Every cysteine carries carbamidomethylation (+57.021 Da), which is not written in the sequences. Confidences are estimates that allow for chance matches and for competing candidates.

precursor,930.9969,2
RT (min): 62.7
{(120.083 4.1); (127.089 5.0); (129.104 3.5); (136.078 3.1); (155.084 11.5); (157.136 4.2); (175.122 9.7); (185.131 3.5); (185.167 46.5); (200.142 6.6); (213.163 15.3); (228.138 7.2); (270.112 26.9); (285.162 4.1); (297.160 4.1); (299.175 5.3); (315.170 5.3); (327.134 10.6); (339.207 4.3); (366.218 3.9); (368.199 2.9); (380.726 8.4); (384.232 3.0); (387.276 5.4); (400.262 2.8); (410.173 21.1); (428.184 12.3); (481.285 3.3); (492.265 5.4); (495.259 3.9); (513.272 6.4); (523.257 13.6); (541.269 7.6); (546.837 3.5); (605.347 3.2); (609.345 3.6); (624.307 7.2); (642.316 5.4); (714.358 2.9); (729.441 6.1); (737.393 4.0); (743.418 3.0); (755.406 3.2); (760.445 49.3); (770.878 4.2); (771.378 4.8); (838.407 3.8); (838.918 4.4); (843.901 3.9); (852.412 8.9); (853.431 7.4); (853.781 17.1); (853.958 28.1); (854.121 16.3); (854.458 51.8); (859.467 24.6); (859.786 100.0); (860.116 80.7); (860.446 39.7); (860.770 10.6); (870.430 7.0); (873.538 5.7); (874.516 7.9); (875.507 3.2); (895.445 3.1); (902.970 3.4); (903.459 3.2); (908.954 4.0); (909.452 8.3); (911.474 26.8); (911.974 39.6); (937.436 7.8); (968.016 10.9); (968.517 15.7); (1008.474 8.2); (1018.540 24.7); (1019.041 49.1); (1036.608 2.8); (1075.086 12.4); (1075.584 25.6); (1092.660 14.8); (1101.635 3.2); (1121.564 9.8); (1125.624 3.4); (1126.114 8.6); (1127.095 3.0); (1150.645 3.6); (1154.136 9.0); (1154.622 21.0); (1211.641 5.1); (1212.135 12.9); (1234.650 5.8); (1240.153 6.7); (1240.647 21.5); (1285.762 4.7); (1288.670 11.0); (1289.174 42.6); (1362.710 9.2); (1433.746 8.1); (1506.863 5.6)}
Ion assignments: 937.436 is y8, 1008.474 is y9, 1121.564 is y10, 1234.650 is y11, 1362.710 is y13, 1433.746 is y14, 228.138 is b3, 315.170 is b4, 129.104 is y1-18, 1288.670 is y12-17, 297.160 is b4-18, 481.285 is b6-18, 609.345 is b8-18, 200.142 is a3, 120.083 is imm. F
Shortlist:
1. GIGSIAGAILAGDQDFIDK	90%
PTMs: none
Share of listed intensity explained: 8%
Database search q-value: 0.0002
Residues whose order the peaks leave open: G1-G3, G7-A8, G12-K19

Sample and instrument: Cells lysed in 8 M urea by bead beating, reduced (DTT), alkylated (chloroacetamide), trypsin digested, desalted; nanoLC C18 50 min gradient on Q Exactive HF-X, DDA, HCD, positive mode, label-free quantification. Recorded for this sample: material: bacterial cells; medium: meat simulation medium; time: exponential growth phase. For digestion, trypsin was used. For these measurements the instrument was Q Exactive HF-X and fragmentation was done by HCD.